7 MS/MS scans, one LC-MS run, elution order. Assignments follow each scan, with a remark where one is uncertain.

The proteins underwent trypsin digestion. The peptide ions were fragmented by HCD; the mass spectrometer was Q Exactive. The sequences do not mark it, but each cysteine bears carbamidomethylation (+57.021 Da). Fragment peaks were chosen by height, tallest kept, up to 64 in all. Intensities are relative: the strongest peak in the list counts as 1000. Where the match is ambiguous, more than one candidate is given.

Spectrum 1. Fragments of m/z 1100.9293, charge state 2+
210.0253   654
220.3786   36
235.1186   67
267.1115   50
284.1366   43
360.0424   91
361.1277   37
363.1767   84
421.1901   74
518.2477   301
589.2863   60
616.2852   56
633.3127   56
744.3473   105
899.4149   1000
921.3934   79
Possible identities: unidentified
Neutral mass: 2199.844 Da

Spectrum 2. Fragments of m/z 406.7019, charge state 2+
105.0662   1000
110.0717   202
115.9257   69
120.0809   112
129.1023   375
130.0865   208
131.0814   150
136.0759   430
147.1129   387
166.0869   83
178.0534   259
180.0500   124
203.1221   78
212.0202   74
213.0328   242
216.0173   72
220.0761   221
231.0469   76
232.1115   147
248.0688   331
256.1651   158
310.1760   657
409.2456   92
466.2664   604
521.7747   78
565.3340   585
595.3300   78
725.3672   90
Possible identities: none found
Neutral mass: 811.389 Da

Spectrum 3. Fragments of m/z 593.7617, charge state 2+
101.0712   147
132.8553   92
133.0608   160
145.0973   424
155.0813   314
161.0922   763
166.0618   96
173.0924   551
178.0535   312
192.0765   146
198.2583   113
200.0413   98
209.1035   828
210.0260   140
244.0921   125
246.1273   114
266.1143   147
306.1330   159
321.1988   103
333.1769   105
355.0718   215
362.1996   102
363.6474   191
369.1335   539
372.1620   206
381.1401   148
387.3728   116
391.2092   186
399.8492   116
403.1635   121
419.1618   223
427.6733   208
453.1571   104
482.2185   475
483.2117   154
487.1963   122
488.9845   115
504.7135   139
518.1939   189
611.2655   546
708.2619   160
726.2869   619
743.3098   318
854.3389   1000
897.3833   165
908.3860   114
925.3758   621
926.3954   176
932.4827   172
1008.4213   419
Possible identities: unknown
Neutral mass: 1185.509 Da

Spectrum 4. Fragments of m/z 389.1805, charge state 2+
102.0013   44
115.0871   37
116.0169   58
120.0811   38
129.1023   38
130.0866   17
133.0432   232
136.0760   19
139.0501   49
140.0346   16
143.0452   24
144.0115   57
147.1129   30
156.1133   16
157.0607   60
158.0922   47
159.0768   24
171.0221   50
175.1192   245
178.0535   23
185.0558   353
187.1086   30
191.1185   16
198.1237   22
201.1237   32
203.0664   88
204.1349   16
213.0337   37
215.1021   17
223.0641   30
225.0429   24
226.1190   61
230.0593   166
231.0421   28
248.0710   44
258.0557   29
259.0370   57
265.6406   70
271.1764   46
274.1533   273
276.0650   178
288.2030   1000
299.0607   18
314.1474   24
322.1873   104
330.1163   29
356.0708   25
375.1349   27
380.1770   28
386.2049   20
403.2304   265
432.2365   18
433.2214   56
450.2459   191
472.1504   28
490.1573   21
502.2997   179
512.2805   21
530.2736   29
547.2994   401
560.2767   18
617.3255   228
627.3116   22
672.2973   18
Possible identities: no peptide assigned
Neutral mass: 776.346 Da

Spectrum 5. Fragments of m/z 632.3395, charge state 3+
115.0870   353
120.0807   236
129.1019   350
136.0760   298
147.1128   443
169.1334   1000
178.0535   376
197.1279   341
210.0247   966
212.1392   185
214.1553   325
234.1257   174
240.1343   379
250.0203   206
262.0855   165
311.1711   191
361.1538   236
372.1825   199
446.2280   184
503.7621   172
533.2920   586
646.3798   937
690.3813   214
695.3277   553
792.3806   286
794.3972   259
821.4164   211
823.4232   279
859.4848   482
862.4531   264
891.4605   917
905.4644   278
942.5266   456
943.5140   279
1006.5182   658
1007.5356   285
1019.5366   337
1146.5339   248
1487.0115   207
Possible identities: no peptide assigned
Neutral mass: 1893.997 Da

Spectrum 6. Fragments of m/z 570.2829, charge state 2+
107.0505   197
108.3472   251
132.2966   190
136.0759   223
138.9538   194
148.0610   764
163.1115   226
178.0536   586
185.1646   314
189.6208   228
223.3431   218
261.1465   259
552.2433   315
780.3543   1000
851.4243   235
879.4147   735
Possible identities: no reliable match
Neutral mass: 1138.551 Da

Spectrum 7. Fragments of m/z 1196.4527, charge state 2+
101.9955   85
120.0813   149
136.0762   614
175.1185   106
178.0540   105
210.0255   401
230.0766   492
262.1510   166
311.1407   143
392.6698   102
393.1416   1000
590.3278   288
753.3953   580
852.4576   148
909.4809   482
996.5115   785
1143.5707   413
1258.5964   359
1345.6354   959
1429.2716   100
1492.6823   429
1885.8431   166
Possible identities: no peptide assigned
Neutral mass: 2390.891 Da